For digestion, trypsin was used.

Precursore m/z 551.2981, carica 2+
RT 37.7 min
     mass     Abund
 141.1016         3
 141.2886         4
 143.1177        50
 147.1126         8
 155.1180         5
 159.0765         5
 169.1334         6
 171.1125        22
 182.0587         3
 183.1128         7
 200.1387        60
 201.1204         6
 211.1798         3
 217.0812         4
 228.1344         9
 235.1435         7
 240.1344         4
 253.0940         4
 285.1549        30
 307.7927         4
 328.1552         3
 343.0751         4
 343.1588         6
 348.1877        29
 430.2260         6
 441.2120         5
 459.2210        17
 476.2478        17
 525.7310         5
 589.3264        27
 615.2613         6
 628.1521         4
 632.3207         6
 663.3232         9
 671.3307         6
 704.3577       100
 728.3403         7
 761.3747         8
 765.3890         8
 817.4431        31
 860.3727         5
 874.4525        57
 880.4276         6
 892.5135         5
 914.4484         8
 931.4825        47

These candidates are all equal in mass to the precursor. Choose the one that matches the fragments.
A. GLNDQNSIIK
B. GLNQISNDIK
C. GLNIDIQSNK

(C)
b and y ions with a match: 5 for A, 5 for B and 9 for C.

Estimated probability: 0.99
Labelled peaks:
143.1177,a2
147.1126,y1
171.1125,b2
200.1387,int. LN-CO
228.1344,int. LN
285.1549,b3
343.1588,int. NID
348.1877,y3
459.2210,y4-NH3
476.2478,y4
589.3264,y5
704.3577,y6
817.4431,y7
914.4484,y8-NH3
931.4825,y8